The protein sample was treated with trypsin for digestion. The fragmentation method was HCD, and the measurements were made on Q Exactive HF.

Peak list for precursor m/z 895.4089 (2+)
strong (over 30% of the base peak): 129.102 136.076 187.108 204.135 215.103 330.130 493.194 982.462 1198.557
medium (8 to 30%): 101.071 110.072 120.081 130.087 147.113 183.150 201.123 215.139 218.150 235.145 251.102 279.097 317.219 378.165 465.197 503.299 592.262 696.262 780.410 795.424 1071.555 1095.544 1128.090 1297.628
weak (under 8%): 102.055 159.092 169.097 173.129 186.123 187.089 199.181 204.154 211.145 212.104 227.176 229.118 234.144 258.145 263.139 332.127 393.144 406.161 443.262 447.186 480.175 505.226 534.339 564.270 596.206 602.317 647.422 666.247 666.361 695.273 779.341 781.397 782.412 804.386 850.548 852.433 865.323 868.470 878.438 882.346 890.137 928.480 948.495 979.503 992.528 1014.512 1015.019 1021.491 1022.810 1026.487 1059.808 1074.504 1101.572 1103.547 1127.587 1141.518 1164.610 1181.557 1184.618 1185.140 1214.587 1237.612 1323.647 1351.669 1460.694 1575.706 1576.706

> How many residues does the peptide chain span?
15 residues in total.

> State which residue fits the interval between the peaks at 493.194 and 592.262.
The gap is 99.068, which matches valine (V), residue mass 99.068.

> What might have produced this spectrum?
DVDYVCISDNYWLGK
How sure: secure

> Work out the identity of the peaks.
- y1-H2O, 129.102
- y1-NH3, 130.087
- imm Y, 136.076
- y1, 147.113
- imm W, 159.092
- IS-CO internal, 173.129
- y2-H2O, 186.123
- a2, 187.108
- IS internal, 201.123
- y2, 204.135
- b2, 215.103
- YV-CO internal, 235.145
- DY-CO internal, 251.102
- YV internal, 263.139
- DY internal, 279.097
- y3, 317.219
- b3, 330.130
- VDY internal, 378.165
- DNY internal, 393.144
- a4, 465.197
- SDNY internal, 480.175
- b4, 493.194
- y4, 503.299
- a5, 564.270
- b5, 592.262
- y5, 666.361
- b6, 695.273
- y6, 780.410
- y8, 982.462
- y9, 1095.544
- y10, 1198.557
- y11, 1297.628
- y12, 1460.694
- y13, 1575.706
- y13 isotope, 1576.706

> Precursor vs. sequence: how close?
Theory gives m/z 895.4087; the error is then +0.2 ppm.

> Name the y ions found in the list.
y1, y2, y3, y4, y5, y6, y8, y9, y10, y11, y12 and y13.

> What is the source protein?
Cytosolic non-specific dipeptidase (Cndp2, Q9D1A2), residues 187 to 201.

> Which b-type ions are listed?
b2, b3, b4, b5 and b6.